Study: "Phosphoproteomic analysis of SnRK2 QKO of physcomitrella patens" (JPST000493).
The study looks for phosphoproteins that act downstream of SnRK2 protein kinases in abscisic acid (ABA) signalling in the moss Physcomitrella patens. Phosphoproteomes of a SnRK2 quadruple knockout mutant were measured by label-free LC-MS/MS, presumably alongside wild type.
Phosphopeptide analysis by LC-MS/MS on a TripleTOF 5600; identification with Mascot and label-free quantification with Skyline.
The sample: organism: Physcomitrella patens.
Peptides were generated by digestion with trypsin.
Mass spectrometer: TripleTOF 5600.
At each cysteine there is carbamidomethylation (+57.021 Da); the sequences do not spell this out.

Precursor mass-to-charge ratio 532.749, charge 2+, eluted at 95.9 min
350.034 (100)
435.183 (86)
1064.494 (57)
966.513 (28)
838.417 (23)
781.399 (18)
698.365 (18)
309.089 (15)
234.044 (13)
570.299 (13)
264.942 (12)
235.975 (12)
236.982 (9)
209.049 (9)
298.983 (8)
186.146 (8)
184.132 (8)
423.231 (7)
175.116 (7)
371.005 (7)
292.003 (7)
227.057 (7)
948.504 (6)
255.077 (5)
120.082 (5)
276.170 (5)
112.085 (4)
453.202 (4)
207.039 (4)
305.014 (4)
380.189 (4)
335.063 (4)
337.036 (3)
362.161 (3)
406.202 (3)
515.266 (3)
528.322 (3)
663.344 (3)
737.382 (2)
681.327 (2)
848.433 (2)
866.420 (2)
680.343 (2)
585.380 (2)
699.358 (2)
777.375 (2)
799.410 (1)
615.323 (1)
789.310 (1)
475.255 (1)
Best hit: KGT(+79.97)QFFTR
ID confidence: confident, 99%
Modifications: phosphorylation on T3; Chemical formula: C45H70N13O15P; Intensity explained: 19%; Backbone bonds with an ion: 5 of 7; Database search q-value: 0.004; Observed mass: 1063.483 Da; Stretches of unproven order: K1-T3
Identified fragments: y1 at 175.116 | y2 at 276.170 | y3 at 423.231 | y4 at 570.299 | y5 at 698.365 | y3-NH3 at 406.202 | y5-H2O at 680.343 | y5-NH3 at 681.327 | y6-H3PO4 at 781.399 | y7-H3PO4 at 838.417 | imm. R-NH3 at 112.085 | imm. F at 120.082